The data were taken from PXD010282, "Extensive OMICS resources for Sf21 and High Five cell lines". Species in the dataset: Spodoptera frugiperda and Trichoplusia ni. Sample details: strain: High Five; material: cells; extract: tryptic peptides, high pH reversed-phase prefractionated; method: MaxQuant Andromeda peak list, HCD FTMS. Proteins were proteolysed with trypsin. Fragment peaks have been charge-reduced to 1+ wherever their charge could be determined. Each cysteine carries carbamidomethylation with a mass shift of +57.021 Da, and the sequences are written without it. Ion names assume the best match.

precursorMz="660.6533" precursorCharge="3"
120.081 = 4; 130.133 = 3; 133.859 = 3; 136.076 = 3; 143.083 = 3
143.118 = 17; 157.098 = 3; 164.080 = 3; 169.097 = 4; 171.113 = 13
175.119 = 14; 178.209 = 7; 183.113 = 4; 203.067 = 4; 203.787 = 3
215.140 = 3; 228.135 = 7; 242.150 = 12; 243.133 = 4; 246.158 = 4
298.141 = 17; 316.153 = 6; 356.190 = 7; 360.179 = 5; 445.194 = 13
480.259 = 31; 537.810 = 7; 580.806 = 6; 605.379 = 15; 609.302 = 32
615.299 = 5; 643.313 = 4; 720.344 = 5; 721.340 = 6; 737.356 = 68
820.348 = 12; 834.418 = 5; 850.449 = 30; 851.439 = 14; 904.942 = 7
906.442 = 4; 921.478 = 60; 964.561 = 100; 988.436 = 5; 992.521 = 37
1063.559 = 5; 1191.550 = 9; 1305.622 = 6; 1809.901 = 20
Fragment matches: 175.119: y1 +R, 246.158: y2 +A, 480.259: y4 +YA, 609.302: y5 +E, 737.356: y6 +Q, 850.449: y7 +L, 921.478: y8 +A, 992.521: y9 +A, 1063.559: y10 +A, 580.806: y11^2 +P, 203.067: b2 +DS, 316.153: b3 +L, 445.194: b4 +E, 820.348: b9, 988.436: b11 +PA, 720.344: y6-NH3, 360.179: y6-H2O^2, 298.141: b3-H2O, 143.083: int. AA, 169.097: int. PA, 215.140: int. LE-CO, 242.150: int. LQ, 243.133: int. LE, 120.081: Imm-F, 136.076: Imm-Y
Potential peptides:
  DSLEFGGGGPAAALQEYAAR (99%)
Mods: none; Calculated monoisotopic mass: 1978.9385 Da; Mass error: -0.2 ppm; Measured neutral mass: 1978.938 Da